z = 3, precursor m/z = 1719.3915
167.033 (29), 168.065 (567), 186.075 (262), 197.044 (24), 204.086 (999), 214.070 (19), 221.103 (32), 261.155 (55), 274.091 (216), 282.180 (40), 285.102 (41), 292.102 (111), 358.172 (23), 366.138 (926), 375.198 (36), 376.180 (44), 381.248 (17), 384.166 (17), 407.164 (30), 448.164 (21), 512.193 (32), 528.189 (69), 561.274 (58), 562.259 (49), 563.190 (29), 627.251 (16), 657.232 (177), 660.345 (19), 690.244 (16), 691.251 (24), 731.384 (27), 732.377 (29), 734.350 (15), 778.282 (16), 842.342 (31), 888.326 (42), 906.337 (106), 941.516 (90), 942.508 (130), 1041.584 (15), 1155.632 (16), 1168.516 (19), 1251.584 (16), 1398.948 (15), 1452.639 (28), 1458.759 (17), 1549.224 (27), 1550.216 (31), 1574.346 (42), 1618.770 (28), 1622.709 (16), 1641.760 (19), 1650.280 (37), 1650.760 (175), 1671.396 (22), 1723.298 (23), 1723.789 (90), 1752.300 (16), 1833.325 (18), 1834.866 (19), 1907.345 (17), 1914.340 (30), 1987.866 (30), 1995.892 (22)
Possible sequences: no reliable match
Precursor neutral mass: 5155.153 Da

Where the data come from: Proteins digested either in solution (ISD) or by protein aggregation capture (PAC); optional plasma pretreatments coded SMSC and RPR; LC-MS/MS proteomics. enzyme=trypsin. Fragment ions were generated by HCD.